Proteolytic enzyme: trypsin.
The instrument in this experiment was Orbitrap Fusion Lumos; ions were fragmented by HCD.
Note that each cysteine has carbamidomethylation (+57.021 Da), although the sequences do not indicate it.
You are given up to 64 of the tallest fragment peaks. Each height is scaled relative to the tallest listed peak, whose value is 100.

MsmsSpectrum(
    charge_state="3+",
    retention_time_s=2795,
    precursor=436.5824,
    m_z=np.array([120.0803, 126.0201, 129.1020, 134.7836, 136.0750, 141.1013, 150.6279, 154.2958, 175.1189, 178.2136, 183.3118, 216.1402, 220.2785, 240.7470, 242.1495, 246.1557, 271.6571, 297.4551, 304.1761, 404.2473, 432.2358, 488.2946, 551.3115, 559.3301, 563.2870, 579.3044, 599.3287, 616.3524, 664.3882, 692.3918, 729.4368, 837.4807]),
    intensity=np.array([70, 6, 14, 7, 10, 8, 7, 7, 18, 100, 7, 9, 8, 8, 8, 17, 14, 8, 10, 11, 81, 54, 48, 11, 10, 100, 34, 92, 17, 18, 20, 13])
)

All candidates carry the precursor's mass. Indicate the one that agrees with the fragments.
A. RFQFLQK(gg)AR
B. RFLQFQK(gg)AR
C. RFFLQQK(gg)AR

A.

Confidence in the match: confident, 99%
Peaks accounted for:
mz,ion
175.1189,y1
246.1557,y2
488.2946,y3
616.3524,y4
729.4368,y5
304.1761,b2
432.2358,b3
579.3044,b4
692.3918,b5
599.3287,y4-NH3
551.3115,a4
664.3882,a5
242.1495,internal LQ
120.0803,imm(F)